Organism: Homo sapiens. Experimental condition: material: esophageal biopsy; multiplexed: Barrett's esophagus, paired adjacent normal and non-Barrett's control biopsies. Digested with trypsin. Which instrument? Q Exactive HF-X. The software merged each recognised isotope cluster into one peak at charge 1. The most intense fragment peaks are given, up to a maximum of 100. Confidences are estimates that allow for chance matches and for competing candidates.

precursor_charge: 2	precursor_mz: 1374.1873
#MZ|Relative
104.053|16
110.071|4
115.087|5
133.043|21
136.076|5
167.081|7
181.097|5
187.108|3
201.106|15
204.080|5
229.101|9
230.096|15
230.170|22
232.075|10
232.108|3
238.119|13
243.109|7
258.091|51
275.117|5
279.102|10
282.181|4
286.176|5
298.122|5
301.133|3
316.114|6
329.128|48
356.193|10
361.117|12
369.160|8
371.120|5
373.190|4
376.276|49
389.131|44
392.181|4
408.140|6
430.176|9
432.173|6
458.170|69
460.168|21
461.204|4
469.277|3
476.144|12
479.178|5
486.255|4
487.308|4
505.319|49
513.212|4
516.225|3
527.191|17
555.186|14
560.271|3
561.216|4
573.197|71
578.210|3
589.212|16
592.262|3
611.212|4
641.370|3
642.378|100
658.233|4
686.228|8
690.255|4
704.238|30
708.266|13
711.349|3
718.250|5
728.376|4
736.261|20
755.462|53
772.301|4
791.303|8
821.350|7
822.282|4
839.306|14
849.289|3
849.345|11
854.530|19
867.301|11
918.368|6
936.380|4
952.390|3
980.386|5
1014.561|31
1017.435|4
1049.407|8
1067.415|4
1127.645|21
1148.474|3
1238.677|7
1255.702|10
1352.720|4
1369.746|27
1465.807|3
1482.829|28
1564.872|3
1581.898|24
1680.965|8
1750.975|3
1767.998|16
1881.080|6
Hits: {"MPC[+57.0215]AEDYLSVVLNQLC[+57.0215]VLHEK[+229.1629]": "firm, 99%"}
Elemental formula: C117[13C]4H196N29[15N]O36S3; Monoisotopic mass: 2746.3695 Da; Share of listed intensity explained: 84%; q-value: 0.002; Protein's organism: Homo sapiens; Measured neutral mass: 2746.360 Da; Stretches of unproven order: M1-P2
Marked peaks: [(642.378, "y3"), (573.197, "int(PC[+57.0215]AED)"), (458.170, "int(PC[+57.0215]AE)"), (755.462, "y4"), (258.091, "int(PC[+57.0215])"), (505.319, "y2"), (376.276, "y1"), (329.128, "int(PC[+57.0215]A)"), (389.131, "b3"), (1014.561, "y6"), (704.238, "b6"), (1482.829, "y10"), (1369.746, "y9"), (1581.898, "y11"), (230.170, "tag ion"), (1127.645, "y7"), (133.043, "immonium C(cam)"), (460.168, "b4"), (736.261, "int(PC[+57.0215]AEDY)"), (854.530, "y5"), (589.212, "b5"), (1767.998, "y13"), (104.053, "immonium M"), (230.096, "int(PC[+57.0215]-CO)"), (201.106, "a2"), (839.306, "a7"), (361.117, "int(C[+57.0215]AE)"), (476.144, "int(C[+57.0215]AED)"), (867.301, "b7"), (232.075, "int(C[+57.0215]A)"), (356.193, "int(LNQ)"), (1255.702, "y8"), (229.101, "b2"), (686.228, "b6-H2O"), (1049.407, "b9-H2O"), (1680.965, "y12"), (1238.677, "y8-NH3"), (243.109, "int(NQ)"), (432.173, "a4"), (408.140, "int(EDY)"), (1881.080, "y14"), (316.114, "int(AED)"), (136.076, "immonium Y"), (286.176, "int(SVV)"), (980.386, "b8"), (204.080, "int(C[+57.0215]A-CO)"), (479.178, "int(AEDY)"), (371.120, "b3-H2O"), (373.190, "int(LC[+57.0215]V)"), (1352.720, "y9-NH3"), (561.216, "a5"), (487.308, "y2-H2O"), (392.181, "int(DYL)"), (110.071, "immonium H"), (1067.415, "b9"), (952.390, "a8"), (1148.474, "b10-H2O"), (469.277, "int(LNQL)"), (1750.975, "y13-NH3"), (516.225, "int(NQLC[+57.0215])"), (849.289, "b7-H2O"), (1564.872, "y11-NH3"), (1465.807, "y10-NH3"), (187.108, "int(SV)")]